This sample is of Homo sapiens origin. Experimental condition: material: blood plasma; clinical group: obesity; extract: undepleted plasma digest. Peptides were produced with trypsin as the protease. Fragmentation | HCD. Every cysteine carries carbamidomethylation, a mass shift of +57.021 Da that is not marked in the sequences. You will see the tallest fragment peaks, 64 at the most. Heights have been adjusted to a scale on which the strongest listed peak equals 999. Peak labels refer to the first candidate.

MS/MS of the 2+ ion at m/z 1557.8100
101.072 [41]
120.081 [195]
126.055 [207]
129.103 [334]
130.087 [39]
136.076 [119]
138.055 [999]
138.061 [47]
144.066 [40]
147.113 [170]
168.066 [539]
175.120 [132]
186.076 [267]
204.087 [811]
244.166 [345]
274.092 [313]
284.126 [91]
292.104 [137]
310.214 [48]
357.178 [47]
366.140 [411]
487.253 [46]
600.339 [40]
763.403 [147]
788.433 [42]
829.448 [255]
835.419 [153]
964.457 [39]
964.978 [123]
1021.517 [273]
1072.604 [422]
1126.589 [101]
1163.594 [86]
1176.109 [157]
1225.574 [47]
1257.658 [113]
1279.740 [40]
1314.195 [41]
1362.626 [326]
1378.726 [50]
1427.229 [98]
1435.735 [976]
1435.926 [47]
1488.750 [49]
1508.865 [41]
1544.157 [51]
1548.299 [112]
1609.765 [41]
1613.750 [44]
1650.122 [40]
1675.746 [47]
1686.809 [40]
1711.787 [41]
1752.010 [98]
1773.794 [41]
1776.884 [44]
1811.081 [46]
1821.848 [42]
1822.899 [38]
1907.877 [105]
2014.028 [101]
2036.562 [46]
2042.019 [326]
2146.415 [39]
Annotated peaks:
y1 +K: 147.113
y2 +P: 244.166
y4 +QD: 487.253
y5 +I: 600.339
y6 +Y: 763.403
y9 +PLV: 1072.604
y15: 1752.010
b7: 835.419
b8 +E: 964.457
b10 +NF: 1225.574
b11 +H: 1362.626
b14 +PLN: 1686.809
b16^2 +EL: 964.978
b17 +I: 2042.019
b17^2: 1021.517
b19^2 +PL: 1126.589
b20^2 +V: 1176.109
b21^2 +Y: 1257.658
b22^2 +I: 1314.195
b24^2 +QD: 1435.735
y1-H2O: 129.103
y1-NH3: 130.087
b24-NH3^2: 1427.229
a17: 2014.028
precursor-H2O^2: 1548.299
internal PLV: 310.214
internal LNE: 357.178
imm Q: 101.072
imm F: 120.081
imm Y: 136.076
Peptide call: FRVVSMDENFHPLNELIPLVYIQDPK isolated at M+1 90%
Modified residues: none
Calculated monoisotopic mass: 3112.6056 Da
Explained intensity: 49%
From protein: Alpha-2-macroglobulin (A2M, P01023)
Protein positions: 146-171
Measured neutral mass: 3113.605 Da (M+1 peak)